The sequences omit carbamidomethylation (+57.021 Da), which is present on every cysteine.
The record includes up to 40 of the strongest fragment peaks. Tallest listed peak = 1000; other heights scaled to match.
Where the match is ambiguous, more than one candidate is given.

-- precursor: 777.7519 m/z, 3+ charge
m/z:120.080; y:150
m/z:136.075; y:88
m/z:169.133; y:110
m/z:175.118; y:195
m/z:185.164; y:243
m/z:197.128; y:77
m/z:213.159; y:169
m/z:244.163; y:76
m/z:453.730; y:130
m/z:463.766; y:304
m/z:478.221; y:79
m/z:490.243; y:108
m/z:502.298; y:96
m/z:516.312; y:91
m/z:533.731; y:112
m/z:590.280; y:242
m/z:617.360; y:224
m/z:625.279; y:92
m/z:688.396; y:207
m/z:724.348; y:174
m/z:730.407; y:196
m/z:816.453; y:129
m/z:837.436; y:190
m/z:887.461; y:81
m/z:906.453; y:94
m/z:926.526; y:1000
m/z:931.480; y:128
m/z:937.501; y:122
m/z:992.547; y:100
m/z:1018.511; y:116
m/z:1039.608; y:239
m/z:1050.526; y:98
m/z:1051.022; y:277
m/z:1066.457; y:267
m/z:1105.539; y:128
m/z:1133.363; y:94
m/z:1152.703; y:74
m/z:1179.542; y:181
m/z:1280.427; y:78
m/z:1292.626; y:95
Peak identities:
  502.298 y4
  730.407 y6 +LD
  926.526 y8 +PV
  463.766 y8++
  1039.608 y9 +I
  1152.703 y10 +I
  1066.457 b11
  1179.542 b12 +L
  1292.626 b13 +I
  136.075 Y immonium
Top hit: VGYAAQGSGM(ox)QLIIPVLDNQLK
Confidence: 0.90
Precursor mass error: +1.5 ppm
Matched intensity: 38%
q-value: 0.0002
Protein match: Proteasome subunit beta (AXG93_154s1130, A0A176VI70)
Location: 155-176
Precursor neutral mass: 2330.234 Da
Order not fixed by the main ion series: V1-Q11, P15-V16, L17-D18, N19-K22

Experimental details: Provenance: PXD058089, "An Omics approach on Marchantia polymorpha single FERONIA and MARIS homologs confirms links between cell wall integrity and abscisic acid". This one is from Marchantia polymorpha. Proteins were cut into peptides with trypsin. Run on Q Exactive Plus, fragmented with HCD.